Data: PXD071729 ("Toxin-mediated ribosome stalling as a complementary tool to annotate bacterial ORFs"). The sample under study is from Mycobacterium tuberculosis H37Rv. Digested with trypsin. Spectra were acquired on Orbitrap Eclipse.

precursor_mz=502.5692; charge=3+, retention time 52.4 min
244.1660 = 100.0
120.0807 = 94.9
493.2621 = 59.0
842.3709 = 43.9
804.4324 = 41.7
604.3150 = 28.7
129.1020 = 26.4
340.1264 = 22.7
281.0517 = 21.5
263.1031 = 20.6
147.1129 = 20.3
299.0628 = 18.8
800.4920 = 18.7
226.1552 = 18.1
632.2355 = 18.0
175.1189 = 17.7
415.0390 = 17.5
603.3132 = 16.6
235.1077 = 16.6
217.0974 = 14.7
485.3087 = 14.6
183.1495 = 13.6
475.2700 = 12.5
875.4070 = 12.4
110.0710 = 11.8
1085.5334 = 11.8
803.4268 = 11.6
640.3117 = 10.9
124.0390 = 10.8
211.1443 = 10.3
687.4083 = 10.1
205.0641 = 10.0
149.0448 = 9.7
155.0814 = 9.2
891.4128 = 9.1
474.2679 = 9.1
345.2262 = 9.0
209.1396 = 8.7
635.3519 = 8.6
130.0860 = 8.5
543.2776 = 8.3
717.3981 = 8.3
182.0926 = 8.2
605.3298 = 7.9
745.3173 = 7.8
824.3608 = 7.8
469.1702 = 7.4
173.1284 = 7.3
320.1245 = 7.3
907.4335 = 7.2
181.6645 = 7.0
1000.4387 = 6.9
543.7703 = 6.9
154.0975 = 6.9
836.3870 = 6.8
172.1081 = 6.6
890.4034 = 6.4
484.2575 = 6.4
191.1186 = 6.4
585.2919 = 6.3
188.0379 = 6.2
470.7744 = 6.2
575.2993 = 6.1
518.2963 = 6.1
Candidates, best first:
- FDGTPLYEHSDPK (0.90)
Modifications: none
Molecular formula: C68H96N16O23
Calculated monoisotopic mass: 1504.6834 Da
Error: +1.6 ppm
Share of listed intensity explained: 37%
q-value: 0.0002
Protein match: 1,4-alpha-glucan branching enzyme GlgB (glgB, P9WN45)
Residues: 357-369
Protein's organism: Mycobacterium tuberculosis
Neutral mass: 1504.686 Da
Annotation:
- 110.07: H immonium
- 120.08: F immonium
- 129.10: y1-H2O+
- 130.09: y1-NH3+
- 147.11: y1+
- 226.16: y2-H2O+
- 235.11: a2+
- 244.17: y2+
- 263.10: b2+
- 320.12: b3+
- 340.13: HSD internal
- 469.17: EHSD internal
- 640.31: PLYEH internal
- 1085.53: y9+
Likely interfering peptide: QASLEELGR/2 at m/z 501.76, with y1+ 175.12, y3+ 345.23, y4+ 474.27, y5+ 603.31, y7+ 803.43